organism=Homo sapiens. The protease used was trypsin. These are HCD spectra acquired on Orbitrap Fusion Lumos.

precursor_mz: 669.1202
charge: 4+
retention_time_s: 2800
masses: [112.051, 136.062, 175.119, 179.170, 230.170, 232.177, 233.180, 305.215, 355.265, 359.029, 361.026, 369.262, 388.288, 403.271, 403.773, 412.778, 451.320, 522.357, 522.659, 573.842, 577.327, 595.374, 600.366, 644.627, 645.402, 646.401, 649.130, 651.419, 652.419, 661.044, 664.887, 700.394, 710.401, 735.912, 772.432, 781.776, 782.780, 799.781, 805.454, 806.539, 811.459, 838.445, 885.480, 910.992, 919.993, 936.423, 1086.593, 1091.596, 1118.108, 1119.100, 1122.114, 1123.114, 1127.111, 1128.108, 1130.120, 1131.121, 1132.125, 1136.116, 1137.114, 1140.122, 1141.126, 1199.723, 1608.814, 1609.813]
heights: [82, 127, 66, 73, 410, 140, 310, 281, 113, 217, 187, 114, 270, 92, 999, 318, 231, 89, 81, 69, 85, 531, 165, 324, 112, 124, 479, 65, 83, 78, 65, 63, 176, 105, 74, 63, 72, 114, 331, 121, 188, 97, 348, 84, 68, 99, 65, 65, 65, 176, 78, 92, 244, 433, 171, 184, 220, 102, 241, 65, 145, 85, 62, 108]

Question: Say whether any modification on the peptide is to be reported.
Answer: Yes, a TMTpro tag on the N-terminus, a TMTpro tag on K1, phosphorylation on S2, a TMTpro tag on K9 and a TMTpro tag on K13.

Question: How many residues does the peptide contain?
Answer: Peptide length = 13 residues.

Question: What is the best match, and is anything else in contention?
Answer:
1) (+304.21)-K(+304.21)S(+79.97)PENTEGK(+304.21)DGSK(+304.21)	confident

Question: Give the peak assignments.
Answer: y1 at 451.32, y3 at 595.37, y4 at 710.40, y6 at 1199.72, y6²⁺ at 600.37, y7²⁺ at 664.89, y9²⁺ at 772.43, y11²⁺ at 885.48, b1²⁺ at 369.26, y12-H3PO4²⁺ at 919.99, b2-H3PO4 at 806.54, b2-H3PO4²⁺ at 403.77, b5-H3PO4²⁺ at 573.84, precursor-H3PO4⁴⁺ at 644.63, intact tag at 305.22

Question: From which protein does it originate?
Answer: High mobility group nucleosome-binding domain-containing protein 3 (HMGN3, Q15651), residues 5 to 17.

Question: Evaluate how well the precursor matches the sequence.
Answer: That is an error of -0.4 ppm, since the calculated m/z is 669.1205.

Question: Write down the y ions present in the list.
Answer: y1, y3, y4, y6, y7, y9 and y11.